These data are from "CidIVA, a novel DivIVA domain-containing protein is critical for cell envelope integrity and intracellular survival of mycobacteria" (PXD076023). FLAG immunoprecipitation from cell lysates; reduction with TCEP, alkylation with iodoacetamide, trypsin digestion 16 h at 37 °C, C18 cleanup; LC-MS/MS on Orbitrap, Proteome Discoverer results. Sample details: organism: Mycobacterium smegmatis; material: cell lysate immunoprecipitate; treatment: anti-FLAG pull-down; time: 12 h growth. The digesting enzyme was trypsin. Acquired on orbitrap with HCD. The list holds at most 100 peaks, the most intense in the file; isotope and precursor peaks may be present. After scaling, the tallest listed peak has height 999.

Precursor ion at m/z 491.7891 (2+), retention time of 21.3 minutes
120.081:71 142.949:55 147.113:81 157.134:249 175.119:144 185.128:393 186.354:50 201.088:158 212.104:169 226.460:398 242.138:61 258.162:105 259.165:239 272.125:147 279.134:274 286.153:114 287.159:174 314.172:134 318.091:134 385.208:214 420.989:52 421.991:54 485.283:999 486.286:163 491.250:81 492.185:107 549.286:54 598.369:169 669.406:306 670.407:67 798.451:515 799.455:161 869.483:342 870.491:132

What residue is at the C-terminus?
R, arginine.

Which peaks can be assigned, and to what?
a2 = 157.134, y1 = 175.119, b2 = 185.128, internal-AE = 201.088, internal-AEA = 272.125, b3 = 314.172, b4 = 385.208, y5 = 485.283, y5 isotope = 486.286, y6 = 598.369, y7 = 669.406, y7 isotope = 670.407, y8 = 798.451, y8 isotope = 799.455, y9 = 869.483, y9 isotope = 870.491

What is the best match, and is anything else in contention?
IAEALPAAAR, 0.99